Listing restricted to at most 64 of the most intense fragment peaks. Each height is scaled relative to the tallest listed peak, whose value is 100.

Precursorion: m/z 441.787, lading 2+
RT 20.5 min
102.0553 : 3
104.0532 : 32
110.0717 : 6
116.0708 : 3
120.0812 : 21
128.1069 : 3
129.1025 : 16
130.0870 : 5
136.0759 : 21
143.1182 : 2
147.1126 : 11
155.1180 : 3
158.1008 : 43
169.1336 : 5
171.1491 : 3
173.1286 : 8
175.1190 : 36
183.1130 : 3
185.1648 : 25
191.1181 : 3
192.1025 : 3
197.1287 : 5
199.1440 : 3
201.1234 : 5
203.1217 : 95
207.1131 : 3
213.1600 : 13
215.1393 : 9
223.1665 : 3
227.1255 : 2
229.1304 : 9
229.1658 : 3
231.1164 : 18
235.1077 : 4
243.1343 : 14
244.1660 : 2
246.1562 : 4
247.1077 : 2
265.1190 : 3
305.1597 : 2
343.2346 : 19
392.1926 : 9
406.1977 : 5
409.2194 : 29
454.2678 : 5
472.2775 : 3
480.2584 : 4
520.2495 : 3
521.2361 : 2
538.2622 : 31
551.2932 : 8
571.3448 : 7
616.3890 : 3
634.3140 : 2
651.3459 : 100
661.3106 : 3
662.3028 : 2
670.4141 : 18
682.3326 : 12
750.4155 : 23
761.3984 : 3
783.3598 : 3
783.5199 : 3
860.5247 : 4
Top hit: VLVVEPVK
Conf.: 0.90
Also possible: -
Modified residues: none
Molecular formula: C42H75N9O11
Monoisotopic mass: 881.5586 Da
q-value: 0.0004
Protein's organism: Mus musculus
Peak identities: a2 = 185.16; y3 = 343.23; y6 = 670.41; y1-H2O = 129.10; b2 = 213.16; y1 = 147.11; y5 = 571.34; y1-NH3 = 130.09; y4-H2O = 454.27; imm(E) = 102.06; y4 = 472.28
Probably co-isolated: MVLEYAR, 2+, precursor 441.23. Ions: y1 = 175.12; b2 = 231.12; y2 = 246.16; y3 = 409.22; y4 = 538.26; y5 = 651.35; y6 = 750.42

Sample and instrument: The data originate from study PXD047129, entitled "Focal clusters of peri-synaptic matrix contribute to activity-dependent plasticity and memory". The analysed material came from Mus musculus. Proteolysis: trypsin. The instrument was Q Exactive HF.